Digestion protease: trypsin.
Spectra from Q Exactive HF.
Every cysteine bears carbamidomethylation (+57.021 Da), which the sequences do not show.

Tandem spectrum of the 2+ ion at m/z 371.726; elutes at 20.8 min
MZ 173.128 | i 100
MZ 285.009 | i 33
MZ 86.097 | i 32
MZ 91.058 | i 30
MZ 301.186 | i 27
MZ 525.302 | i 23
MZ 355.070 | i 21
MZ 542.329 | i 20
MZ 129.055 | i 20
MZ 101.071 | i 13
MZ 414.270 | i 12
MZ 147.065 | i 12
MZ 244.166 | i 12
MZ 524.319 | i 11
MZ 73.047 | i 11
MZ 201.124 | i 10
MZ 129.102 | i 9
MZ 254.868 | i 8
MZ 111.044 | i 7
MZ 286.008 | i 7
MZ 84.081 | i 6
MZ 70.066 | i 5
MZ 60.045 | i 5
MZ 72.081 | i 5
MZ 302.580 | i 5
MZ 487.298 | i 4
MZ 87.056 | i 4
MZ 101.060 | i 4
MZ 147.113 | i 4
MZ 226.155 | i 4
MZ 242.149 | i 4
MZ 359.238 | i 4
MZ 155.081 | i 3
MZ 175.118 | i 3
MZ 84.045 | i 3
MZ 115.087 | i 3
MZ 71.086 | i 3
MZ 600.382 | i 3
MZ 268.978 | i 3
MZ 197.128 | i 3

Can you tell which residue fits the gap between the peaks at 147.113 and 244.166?
Observed difference: 97.053. Matching residue: proline (P). Residue mass: 97.053.

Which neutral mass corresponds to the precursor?
Result 741.437 Da; calc: (m/z − 1.00728) × 2.

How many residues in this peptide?
The peptide has 7 residues.

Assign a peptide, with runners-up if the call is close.
SLQIGPK
Certainty: confident
Not ruled out: nothing close

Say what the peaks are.
a1	60.045
imm P	70.066
imm Q-NH3	84.045
imm K-NH3	84.081
imm L/I	86.097
imm Q	101.071
y1-H2O	129.102
y1	147.113
internal-GP	155.081
a2	173.128
b2	201.124
y2-H2O	226.155
internal-LQ	242.149
y2	244.166
y3	301.186
y4	414.270
y5-NH3	525.302
y5	542.329

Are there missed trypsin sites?
No site was missed.

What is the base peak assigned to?
The identity of the m/z 173.128 peak is a2: the first 2 residues (SL), charge 1+, minus CO.

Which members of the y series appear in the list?
y1, y2, y3, y4 and y5.